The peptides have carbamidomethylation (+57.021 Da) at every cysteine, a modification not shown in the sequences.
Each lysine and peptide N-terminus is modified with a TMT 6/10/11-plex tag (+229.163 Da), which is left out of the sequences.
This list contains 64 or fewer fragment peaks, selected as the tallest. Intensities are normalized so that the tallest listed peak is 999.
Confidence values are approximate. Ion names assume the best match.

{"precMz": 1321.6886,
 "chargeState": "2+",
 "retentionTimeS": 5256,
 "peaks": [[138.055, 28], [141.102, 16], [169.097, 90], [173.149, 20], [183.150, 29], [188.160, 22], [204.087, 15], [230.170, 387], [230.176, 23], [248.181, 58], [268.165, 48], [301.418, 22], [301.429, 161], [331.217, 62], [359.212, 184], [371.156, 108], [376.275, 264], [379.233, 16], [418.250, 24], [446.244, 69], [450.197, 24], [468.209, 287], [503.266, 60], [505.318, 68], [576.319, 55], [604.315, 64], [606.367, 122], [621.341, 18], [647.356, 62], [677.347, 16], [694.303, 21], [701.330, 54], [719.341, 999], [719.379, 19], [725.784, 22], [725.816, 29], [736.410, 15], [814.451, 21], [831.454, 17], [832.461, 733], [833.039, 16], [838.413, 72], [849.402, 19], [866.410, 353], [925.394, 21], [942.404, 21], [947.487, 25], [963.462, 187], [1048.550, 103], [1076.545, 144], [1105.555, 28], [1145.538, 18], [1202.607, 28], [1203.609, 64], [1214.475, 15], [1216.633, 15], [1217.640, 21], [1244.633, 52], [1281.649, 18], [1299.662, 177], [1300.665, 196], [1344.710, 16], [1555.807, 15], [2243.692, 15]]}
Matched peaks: 376.28 -> y1 | 505.32 -> y2 | 606.37 -> y3 | 832.46 -> y5 | 947.49 -> y6 | 1105.56 -> y8 | 1202.61 -> y9 | 1299.66 -> y10 | 359.21 -> b1 | 446.24 -> b2 | 503.27 -> b3 | 604.32 -> b4 | 719.34 -> b5 | 866.41 -> b6 | 963.46 -> b7 | 1076.55 -> b8 | 1244.63 -> b10 | 814.45 -> y5-H2O | 1281.65 -> y10-H2O | 831.45 -> y14-H2O 2+ | 701.33 -> b5-H2O | 331.22 -> a1 | 418.25 -> a2 | 576.32 -> a4 | 838.41 -> a6 | 1048.55 -> a8 | 1216.63 -> a10 | 141.10 -> int PA-CO | 169.10 -> int PA | 268.17 -> int PAV | 371.16 -> int PGTD | 379.23 -> int PIPA | 468.21 -> int PPGTD | 230.17 -> intact tag | 1217.64 -> a10 M+1 | 1300.67 -> y10 M+1
Proposed peptides:
- ESGTDFPIPAVPPGTDPETEK, very strong, 99%
PTMs: only the fixed ones
Calculated monoisotopic mass: 2641.3529 Da
Backbone bonds with an ion: 17 of 20
Protein: Septin-4 (Septin4, P28661)
Residues: 431-451
Residues the ladder does not order: P9-A10, G14-T15, P17-E18

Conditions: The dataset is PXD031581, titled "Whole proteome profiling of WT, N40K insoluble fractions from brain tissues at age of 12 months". Biological source: Mus musculus. The sample: run type: fraction series; material: hippocampus; time: 12 months of age; extract: RIPA-insoluble fraction (8 M urea, 2% SDS); tmt mix: wild type and N40K transgenic; fraction: 28. Protease: trypsin. Fragmentation: HCD; instrument: Q Exactive HF.